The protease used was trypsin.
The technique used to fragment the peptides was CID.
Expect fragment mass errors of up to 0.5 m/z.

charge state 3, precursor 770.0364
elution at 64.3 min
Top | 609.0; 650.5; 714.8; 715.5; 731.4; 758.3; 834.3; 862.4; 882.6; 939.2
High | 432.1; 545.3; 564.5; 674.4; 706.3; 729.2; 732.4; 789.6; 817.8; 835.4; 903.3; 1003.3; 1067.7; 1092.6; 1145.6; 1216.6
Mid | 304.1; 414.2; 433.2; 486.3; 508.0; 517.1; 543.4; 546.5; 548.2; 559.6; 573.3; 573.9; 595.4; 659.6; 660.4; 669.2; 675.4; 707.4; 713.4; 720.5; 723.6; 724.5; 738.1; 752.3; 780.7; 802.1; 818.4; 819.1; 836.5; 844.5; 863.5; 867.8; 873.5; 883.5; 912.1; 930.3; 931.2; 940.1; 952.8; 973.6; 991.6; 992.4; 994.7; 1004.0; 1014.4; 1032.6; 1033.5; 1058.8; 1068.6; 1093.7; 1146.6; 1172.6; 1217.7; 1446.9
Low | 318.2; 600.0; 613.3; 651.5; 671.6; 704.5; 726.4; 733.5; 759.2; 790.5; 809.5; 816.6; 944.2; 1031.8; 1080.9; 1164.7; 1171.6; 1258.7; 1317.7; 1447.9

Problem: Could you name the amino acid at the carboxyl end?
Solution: Residue: arginine (R).

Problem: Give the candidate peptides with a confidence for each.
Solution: MPSAVGYQPTLATEMGELQER [confident, 99%]

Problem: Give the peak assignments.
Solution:
304.1	y(2)
414.2	y(3)-18
432.1	y(3)
433.2	y(3)+i
486.3	b(5)
517.1	b(10)(2+)
545.3	y(4)
546.5	y(4)+i
564.5	b(11)-18(2+)
573.3	b(11)(2+) or y(10)-18(2+)
609.0	b(12)(2+)
650.5	b(13)-18(2+)
659.6	b(13)(2+)
674.4	y(5)
675.4	y(5)+i
706.3	b(7)
707.4	b(7)+i
713.4	y(6)-18
714.8	b(14)-18(2+)
731.4	y(6)
732.4	y(6)+i
738.1	y(13)(2+)
789.6	b(15)(2+)
802.1	y(14)(2+)
817.8	b(16)(2+)
834.3	b(8)
835.4	b(8)+i
844.5	y(7)-18
862.4	y(7)
863.5	y(7)+i
873.5	b(17)-18(2+)
882.6	b(17)(2+)
912.1	y(16)(2+)
939.2	b(18)(2+)
991.6	y(8)
992.4	y(8)+i
1003.3	b(19)(2+)
1014.4	b(10)-18
1032.6	b(10)
1067.7	b(20)(2+)
1092.6	y(9)
1093.7	y(9)+i
1145.6	b(11)
1146.6	b(11)+i
1216.6	b(12)
1217.7	b(12)+i
1317.7	b(13)
1446.9	b(14)
1447.9	b(14)+i

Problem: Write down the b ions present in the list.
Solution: b5, b7, b8, b10, b11, b12, b13, b14, b15, b16, b17, b18, b19 and b20.